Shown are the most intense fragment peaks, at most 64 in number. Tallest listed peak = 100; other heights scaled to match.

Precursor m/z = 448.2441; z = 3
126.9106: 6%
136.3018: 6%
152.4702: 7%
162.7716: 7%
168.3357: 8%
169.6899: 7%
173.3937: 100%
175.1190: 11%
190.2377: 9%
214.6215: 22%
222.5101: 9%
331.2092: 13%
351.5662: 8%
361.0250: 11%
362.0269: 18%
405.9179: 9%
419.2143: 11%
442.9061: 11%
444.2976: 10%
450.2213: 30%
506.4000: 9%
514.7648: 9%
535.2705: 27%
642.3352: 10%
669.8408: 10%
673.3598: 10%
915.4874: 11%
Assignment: RRDELNDLGVR
ID confidence: firm, 99%
Modified residues: none
Molecular formula: C54H95N21O19
Calculated mass: 1341.7113 Da
Precursor error: -0.6 ppm
Bond coverage: 6 of 10
Protein match: Isoprenyl transferase (FEAC_22620, A0A0D8FRS3)
Location: 89-99
Precursor neutral mass: 1341.710 Da
Peak labels: y(1) 175.1190, b(3)^2 214.6215, y(3) 331.2092, y(4) 444.2976, b(7)^2 450.2213, b(9)^2 535.2705, y(6) 673.3598, y(8) 915.4874

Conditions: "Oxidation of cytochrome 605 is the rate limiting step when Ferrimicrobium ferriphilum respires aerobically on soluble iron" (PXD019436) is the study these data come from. The sample was taken from Ferrimicrobium acidiphilum DSM 19497. Sample conditions: run type: fraction series; strain: DSM 19497; material: cells; fraction: basic reverse phase fraction 05. Proteins were cut into peptides with trypsin. Recorded with HCD fragmentation (instrument: Orbitrap Fusion).